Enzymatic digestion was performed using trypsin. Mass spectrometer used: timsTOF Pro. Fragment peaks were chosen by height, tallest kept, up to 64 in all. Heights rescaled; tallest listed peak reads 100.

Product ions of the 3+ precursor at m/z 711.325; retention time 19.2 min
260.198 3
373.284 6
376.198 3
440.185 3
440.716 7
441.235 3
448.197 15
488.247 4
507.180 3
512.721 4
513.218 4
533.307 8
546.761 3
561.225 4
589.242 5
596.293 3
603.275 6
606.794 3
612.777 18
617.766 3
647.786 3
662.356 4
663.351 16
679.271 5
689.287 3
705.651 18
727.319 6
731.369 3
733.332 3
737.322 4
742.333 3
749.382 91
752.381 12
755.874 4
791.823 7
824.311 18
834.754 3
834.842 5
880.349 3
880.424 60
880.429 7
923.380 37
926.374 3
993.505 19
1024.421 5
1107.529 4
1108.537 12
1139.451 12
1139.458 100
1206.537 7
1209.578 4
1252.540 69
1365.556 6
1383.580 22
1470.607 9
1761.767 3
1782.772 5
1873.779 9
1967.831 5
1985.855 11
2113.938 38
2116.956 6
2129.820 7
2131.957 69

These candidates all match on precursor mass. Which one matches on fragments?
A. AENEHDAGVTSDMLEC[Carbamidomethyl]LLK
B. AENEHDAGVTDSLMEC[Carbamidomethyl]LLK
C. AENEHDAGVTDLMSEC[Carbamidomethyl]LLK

Option C.

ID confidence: 0.99
Peak identities:
* 260.198 = y2
* 373.284 = y3
* 533.307 = y4
* 662.356 = y5
* 749.382 = y6
* 880.429 = y7
* 440.716 = y7^2+
* 993.505 = y8
* 1108.537 = y9
* 1209.578 = y10
* 824.311 = b8
* 923.380 = b9
* 1024.421 = b10
* 512.721 = b10^2+
* 1139.458 = b11
* 1252.540 = b12
* 1383.580 = b13
* 1470.607 = b14
* 880.349 = b16^2+
* 1985.855 = b18
* 731.369 = y6-H2O
* 488.247 = y8-H2O^2+
* 596.293 = y10-H2O^2+
* 561.225 = b11-H2O^2+
* 617.766 = b12-H2O^2+
* 1365.556 = b13-H2O
* 791.823 = b15-NH3^2+
* 1967.831 = b18-H2O
* 705.651 = prec-NH3^3+
* 2131.957 = prec